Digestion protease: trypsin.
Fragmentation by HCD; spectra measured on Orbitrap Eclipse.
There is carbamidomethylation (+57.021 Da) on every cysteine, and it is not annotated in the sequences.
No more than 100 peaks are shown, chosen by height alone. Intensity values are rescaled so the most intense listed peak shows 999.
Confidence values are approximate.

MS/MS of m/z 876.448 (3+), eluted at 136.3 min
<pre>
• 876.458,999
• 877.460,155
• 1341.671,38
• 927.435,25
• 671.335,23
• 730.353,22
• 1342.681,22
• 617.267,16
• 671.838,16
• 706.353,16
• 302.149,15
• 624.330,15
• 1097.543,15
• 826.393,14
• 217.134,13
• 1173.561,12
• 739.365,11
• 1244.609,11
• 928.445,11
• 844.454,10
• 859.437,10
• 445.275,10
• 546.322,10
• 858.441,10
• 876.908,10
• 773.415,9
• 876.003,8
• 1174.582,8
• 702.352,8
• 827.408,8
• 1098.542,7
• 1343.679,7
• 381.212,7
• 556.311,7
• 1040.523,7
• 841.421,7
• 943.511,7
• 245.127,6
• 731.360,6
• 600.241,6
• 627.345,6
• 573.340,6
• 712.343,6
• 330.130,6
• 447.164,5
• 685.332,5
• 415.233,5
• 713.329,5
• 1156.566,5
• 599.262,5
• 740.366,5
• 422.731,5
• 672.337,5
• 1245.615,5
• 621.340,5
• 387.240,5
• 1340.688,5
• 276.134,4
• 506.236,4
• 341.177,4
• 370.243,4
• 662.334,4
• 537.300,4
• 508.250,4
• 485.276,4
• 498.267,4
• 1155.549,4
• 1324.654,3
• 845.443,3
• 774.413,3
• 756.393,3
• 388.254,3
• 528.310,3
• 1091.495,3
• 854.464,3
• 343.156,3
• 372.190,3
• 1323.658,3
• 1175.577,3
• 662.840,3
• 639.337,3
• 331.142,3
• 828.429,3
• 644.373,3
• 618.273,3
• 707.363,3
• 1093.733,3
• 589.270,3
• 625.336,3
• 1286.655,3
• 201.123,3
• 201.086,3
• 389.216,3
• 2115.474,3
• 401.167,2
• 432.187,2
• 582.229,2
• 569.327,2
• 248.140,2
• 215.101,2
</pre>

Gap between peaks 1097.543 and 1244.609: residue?
Here the gap is 147.066, a match for phenylalanine (F) with its residue mass of 147.068.

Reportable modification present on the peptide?
Yes: deamidation on N19.

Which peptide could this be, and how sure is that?
QFLLAAEAVDDIPFGITSN[+0.9840]SGVFSK
Conf.: 99%
Not ruled out: none

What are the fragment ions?
  1341.671 y13
  927.435 y9
  671.335 y13 2+
  1342.681 y13 iso1
  671.838 y13 2+ iso1
  302.149 internal PFG
  624.330 y6
  1097.543 y11
  826.393 y8
  217.134 internal PF-CO
  1173.561 b11
  739.365 y7
  1244.609 y12
  928.445 y9 iso1
  844.454 b8
  773.415 b7
  1098.542 y11 iso1
  1343.679 y13 iso2
  381.212 y3
  556.311 b5-NH3
  1040.523 y10
  943.511 b9
  245.127 internal PF
  627.345 b6-NH3
  573.340 b5
  330.130 internal VDD
  415.233 internal IPFG
  740.366 y7 iso1
  672.337 y13 2+ iso2
  1245.615 y12 iso1
  276.134 b2
  662.334 y13-H2O 2+
  537.300 y5
  485.276 b4-NH3
  1155.549 b11-H2O
  1324.654 y13-H2O iso1
  774.413 b7 iso1
  756.393 b7-NH3
  372.190 b3-NH3
  1323.658 y13-H2O
  662.840 y13-H2O 2+ iso1
  644.373 b6
  625.336 y6 iso1
  1286.655 b12
  201.086 internal AE
  389.216 b3
  401.167 internal AVDD
  248.140 a2
  215.101 internal VD

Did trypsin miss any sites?
Missed sites: 0.

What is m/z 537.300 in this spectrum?
The peak at m/z 537.300 is assigned to y5, which represents the last 5 residues (GVFSK), charge 1+.

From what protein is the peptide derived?
Protein disulfide-isomerase (P4HB, Q8R4U2), residues 173 to 197 (shared; other genes: 2).